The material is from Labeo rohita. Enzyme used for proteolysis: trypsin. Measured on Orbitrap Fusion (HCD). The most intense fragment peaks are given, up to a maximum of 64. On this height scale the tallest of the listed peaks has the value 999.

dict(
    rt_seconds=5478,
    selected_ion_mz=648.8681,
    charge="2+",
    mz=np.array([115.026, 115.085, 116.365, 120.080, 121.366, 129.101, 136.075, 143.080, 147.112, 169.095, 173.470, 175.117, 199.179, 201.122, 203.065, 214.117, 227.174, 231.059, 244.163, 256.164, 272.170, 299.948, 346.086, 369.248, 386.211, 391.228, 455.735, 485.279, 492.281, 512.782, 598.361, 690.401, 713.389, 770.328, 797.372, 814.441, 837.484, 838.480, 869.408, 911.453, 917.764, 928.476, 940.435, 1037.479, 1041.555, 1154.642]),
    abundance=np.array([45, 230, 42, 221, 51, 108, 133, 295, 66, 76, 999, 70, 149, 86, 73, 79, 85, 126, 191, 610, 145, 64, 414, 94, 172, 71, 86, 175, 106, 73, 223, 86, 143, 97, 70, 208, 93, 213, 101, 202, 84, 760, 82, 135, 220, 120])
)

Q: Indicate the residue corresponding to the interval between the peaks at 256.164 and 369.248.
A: Observed difference: 113.084. Matching residue: leucine or isoleucine (L/I). Residue mass: 113.084.

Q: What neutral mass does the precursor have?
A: 1295.722 Da, which is the difference m/z − 1.00728 multiplied by 2.

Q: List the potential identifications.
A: [Carbamyl]-VLINTDLVNPR
Assignment confidence: fairly high

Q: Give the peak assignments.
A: y1 175.117; y2 272.170; y3 386.211; y4 485.279; y5 598.361; y6 713.389; y7 814.441; y8 928.476; y9 1041.555; y10 1154.642; b1 143.080; b2 256.164; b3 369.248; y8-NH3 911.453; y8-H2O 2+ 455.735; a1 115.085; int LI-CO 199.179; int VN 214.117; int LI 227.174

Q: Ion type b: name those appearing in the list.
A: b1, b2 and b3.

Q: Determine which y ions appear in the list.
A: y1, y2, y3, y4, y5, y6, y7, y8, y9 and y10.

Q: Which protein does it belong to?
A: Nidogen-1 (ROHU_031438, A0A498LVN4), residues 981 to 991; number of other genes with the same peptide: 1.

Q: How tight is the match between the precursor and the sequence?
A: The m/z should be 648.8672 in theory, so the error is +1.5 ppm.